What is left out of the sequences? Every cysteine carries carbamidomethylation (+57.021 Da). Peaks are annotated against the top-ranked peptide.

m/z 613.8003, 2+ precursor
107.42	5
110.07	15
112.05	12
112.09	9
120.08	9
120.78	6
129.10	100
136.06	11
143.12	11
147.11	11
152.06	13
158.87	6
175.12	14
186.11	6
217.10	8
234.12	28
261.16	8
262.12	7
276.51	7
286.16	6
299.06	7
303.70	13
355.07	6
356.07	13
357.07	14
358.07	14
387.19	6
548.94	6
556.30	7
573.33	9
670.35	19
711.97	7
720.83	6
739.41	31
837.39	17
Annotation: 147.11 -> y1 +K | 261.16 -> y2 +N | 573.33 -> y5 +PSK | 837.39 -> y7 +PS[Phospho] | 262.12 -> b2 +NF | 129.10 -> y1-H2O | 739.41 -> y7-H3PO4 | 234.12 -> a2 | 120.08 -> immonium F
Call: NFKPS[Phospho]PSKNK
Match probability: 98%
Runners-up: none close
Modifications: phosphorylation on S5; Molecular formula: C51H84N15O18P; Error: +0.3 ppm; Organism: Homo sapiens; Observed mass: 1225.586 Da

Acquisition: Sampled organism(s): Homo sapiens. Recorded for this sample: material: cultured cells (cell line). Recorded on Q Exactive HF.